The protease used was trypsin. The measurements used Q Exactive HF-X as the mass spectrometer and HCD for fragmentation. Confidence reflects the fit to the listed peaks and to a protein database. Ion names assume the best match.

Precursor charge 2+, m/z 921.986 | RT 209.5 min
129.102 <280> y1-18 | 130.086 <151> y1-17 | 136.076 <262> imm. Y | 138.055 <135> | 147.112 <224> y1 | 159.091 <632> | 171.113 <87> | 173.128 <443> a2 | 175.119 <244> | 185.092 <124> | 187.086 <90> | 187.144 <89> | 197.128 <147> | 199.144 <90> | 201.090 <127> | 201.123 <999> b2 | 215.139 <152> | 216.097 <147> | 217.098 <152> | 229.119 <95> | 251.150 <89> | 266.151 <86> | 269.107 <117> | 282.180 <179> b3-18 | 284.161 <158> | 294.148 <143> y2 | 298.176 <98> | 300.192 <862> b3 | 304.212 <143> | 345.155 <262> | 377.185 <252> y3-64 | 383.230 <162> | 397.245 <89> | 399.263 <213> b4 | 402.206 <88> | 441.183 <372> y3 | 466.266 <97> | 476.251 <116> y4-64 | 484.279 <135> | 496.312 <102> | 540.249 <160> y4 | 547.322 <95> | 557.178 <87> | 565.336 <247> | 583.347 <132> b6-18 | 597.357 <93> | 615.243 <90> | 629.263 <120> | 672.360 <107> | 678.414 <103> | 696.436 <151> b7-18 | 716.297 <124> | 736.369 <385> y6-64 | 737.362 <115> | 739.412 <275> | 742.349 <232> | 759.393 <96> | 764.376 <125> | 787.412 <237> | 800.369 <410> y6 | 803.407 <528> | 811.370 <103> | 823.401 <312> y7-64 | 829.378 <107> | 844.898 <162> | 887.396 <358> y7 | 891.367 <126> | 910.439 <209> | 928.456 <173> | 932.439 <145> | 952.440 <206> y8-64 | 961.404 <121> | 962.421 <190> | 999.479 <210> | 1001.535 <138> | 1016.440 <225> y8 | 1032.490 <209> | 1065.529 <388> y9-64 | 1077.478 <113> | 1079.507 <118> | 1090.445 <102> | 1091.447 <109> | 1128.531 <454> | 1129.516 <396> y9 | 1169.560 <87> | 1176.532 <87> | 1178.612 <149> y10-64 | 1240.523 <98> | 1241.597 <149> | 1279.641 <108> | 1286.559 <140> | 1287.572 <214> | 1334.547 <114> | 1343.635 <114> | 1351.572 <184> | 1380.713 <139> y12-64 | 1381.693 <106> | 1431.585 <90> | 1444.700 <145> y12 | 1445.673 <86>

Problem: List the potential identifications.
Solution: {"TVVVTTILESPYVM(+15.99)M(+15.99)K": 0.99}

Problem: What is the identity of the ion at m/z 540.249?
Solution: That peak, m/z 540.249, is y4: the last 4 residues (VMMK), charge 1+.

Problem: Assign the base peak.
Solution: Ion: b2. m/z: 201.123. Corresponds to the first 2 residues (TV), charge 1+.

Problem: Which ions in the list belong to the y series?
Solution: y1, y2, y3, y4, y6, y7, y8, y9 and y12.

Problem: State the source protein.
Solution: Glutamate receptor 2 (Gria2, P23819, Mus musculus), residues 415 to 430 (not unique: other genes encoding it, 1).